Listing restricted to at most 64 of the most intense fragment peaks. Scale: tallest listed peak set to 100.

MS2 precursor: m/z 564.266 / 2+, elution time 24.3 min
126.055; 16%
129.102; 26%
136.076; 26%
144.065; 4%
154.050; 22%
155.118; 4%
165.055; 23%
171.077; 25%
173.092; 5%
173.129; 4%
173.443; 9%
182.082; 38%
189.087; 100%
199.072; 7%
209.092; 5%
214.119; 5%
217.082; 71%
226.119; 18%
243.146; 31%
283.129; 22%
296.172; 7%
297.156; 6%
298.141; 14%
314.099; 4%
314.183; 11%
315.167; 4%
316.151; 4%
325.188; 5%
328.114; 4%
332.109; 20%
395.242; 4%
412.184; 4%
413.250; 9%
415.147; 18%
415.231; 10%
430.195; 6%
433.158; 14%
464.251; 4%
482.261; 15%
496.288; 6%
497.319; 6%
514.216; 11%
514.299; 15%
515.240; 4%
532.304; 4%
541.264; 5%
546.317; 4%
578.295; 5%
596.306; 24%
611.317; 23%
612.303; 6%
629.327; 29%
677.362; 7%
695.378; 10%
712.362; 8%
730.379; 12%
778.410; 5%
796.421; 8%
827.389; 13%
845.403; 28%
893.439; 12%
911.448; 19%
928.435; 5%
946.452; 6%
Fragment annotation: y1 +Y (182.082); y2 +T (283.129); y4 +KA (482.261); y5 +N (596.306); y6 +V (695.378); y7 +T (796.421); y8 +D (911.448); b2 +SE (217.082); b3 +D (332.109); b4 +T (433.158); b8 (845.403); b9 +T (946.452); y4-18 (464.251); y5-18 (578.295); y6-18 (677.362); y7-18 (778.410); y8-18 (893.439); b2-18 (199.072); b3-18 (314.099); b4-18 (415.147); b5-18 (514.216); b8-18 (827.389); b9-18 (928.435); a2 (189.087); internal AT (173.092); internal VN (214.119); internal NK (243.146); internal TVN-18 (297.156); internal DTV-18 (298.141); internal NKA (314.183); internal TVN (315.167); internal DTV (316.151); internal VNKA (413.250); internal NKAT (415.231); internal DTVN (430.195); Imm-Y (136.076)
Interpretation: SEDTVNKATY
Match probability: 99%
Also possible: none
Molecular formula: C47H74N12O20
Monoisotopic mass: 1126.5142 Da
Matched intensity: 67%
Organism: Homo sapiens
Order taken from the database: S1-E2, K7-A8

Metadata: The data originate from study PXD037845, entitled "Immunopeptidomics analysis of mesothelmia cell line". Species sampled: Homo sapiens. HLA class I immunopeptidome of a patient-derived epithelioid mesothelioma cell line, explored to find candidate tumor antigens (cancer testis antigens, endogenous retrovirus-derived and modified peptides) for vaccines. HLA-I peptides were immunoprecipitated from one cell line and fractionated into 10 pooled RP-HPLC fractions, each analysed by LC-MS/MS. Enzyme: none (no digestion step). Data were collected on Orbitrap Fusion.